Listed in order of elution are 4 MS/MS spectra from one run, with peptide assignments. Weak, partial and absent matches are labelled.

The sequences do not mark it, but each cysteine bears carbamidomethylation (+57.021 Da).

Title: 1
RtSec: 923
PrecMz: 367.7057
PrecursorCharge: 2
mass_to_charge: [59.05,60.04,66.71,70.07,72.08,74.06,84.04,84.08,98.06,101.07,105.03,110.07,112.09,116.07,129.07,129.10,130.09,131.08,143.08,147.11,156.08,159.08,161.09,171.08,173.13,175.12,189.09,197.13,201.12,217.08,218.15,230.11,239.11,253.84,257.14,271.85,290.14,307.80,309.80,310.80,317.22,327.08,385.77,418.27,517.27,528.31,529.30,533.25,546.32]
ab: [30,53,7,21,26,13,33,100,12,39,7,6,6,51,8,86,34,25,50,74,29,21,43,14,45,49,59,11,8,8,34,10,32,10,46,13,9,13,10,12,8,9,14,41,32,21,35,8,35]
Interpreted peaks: 147.11 is y1+, 218.15 is y2+, 317.22 is y3+, 418.27 is y4+, 546.32 is y5+, 189.09 is b2+, 129.10 is y1-H2O+, 130.09 is y1-NH3+, 201.12 is y2-NH3+, 528.31 is y5-H2O+, 529.30 is y5-NH3+, 171.08 is b2-H2O+, 60.04 is a1+, 161.09 is a2+, 72.08 is Imm-V, 74.06 is Imm-T, 84.04 is Imm-Q-NH3, 84.08 is Imm-K-NH3, 101.07 is Imm-Q
Best candidate: STQTVAK, 90%
PTMs: none
Calculated monoisotopic mass: 733.3970 Da
Matched intensity: 55%
Bond coverage: 5 of 6
Residues whose order the peaks leave open: S1-T2

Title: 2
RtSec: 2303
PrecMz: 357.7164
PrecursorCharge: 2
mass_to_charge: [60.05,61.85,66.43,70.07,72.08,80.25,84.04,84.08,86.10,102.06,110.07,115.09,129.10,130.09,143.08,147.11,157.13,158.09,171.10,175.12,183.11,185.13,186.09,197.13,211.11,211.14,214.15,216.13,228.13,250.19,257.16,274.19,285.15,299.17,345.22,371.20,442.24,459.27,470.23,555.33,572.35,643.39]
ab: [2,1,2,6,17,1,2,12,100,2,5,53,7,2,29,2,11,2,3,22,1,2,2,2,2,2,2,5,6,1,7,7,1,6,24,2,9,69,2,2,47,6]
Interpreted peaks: 175.12 is y1+, 274.19 is y2+, 345.22 is y3+, 459.27 is y4+, 572.35 is y5+, 643.39 is y6+, 143.08 is b2+, 158.09 is y1-NH3+, 257.16 is y2-NH3+, 442.24 is y4-NH3+, 115.09 is a2+, 157.13 is int. AL-CO, 185.13 is int. AL, 186.09 is int. NA, 228.13 is int. LN, 285.15 is int. NAV, 299.17 is int. ALN, 72.08 is Imm-V, 86.10 is Imm-L/I
Best candidate: AALNAVR, 95%
PTMs: none
Calculated monoisotopic mass: 713.4184 Da
Matched intensity: 86%
Bond coverage: 6 of 6
Residues whose order the peaks leave open: none

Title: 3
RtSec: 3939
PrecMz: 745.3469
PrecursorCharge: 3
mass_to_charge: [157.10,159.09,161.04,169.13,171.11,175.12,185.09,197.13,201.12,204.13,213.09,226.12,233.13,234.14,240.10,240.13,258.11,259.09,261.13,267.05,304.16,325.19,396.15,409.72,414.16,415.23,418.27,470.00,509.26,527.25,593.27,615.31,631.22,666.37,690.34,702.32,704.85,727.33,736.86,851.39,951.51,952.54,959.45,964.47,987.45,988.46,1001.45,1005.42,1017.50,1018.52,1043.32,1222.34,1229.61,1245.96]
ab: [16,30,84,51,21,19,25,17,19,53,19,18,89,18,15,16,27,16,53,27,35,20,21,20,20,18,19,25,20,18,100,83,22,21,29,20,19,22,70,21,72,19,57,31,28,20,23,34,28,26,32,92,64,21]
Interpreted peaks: no assignments
Best candidate: not identified

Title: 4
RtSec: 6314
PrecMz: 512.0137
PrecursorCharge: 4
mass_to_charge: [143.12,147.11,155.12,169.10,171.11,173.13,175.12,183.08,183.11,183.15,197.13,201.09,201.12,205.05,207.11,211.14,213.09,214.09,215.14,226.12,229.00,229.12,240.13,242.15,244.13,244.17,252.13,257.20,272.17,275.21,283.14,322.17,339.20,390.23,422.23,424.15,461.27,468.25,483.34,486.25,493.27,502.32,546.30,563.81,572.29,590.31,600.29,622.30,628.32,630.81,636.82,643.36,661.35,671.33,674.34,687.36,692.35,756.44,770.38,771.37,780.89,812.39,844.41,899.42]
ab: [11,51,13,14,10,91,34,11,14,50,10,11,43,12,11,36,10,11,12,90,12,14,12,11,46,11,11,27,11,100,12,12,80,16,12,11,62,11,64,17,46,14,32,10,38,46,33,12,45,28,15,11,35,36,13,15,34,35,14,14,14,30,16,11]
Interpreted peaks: no assignments
Best candidate: unassigned

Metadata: Organisms in this study: Macaca mulatta and Rattus norvegicus. The study develops an antibody-free, single-shot LC-MS/MS method to profile phosphorylation across the whole heat-stable tau protein, first in young versus aged rat frontal cortex and then in rhesus macaque prefrontal cortex. Macaques of different ages, young (<18 years) and aged (>18 years), including an aged animal with known low tau phosphorylation, were analysed. Each sample was run as total lysate and after TiO2 phosphopeptide enrichment, using either DTT or TCEP reduction. Experimental condition: material: dorsolateral prefrontal cortex; time: 15.5 years of age; age group: young; extract: heat-stable fraction, total lysate (unenriched). Digested with trypsin. MS used: Q Exactive.